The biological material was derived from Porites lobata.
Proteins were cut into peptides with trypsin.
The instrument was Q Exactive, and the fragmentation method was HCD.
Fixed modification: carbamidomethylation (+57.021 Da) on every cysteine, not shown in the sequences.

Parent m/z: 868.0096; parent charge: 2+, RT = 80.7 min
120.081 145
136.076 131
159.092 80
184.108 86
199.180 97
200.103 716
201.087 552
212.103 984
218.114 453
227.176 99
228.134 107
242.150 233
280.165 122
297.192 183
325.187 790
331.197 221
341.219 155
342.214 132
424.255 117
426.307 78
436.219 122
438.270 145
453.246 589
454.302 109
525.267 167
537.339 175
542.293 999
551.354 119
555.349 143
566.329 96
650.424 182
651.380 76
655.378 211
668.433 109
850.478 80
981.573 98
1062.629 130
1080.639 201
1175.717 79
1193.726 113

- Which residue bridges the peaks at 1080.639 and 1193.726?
  Gap of 113.087 observed, consistent with residue mass 113.084 for leucine or isoleucine (L/I).

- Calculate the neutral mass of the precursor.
  The expression (m/z − 1.00728) × 2 evaluates to 1734.005 Da.

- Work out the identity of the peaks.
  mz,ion
218.114,y2+ +QA
331.197,y3+ +I
542.293,y5+ +PN
655.378,y6+ +L
227.176,b2+ +LL
454.302,b5+ +AGV
555.349,b6+ +T
668.433,b7+ +I
981.573,b11+
1080.639,b12+ +V
1193.726,b13+ +L
200.103,y2-H2O+
201.087,y2-NH3+
525.267,y5-NH3+
537.339,b6-H2O+
650.424,b7-H2O+
1062.629,b12-H2O+
1175.717,b13-H2O+
199.180,a2+
426.307,a5+
184.108,int. PN-CO
212.103,int. PN
228.134,int. NI
242.150,int. IQ
325.187,int. LPN
341.219,int. LAGV
424.255,int. VLPN
438.270,int. LPNI
453.246,int. PNIQ

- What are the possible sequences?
  LLAGVTIAQGGVLPNIQA
ID confidence: 99%

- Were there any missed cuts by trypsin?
  Count: 0.

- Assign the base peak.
  The identity of the m/z 542.293 peak is y5+: the last 5 residues (PNIQA), charge 1+.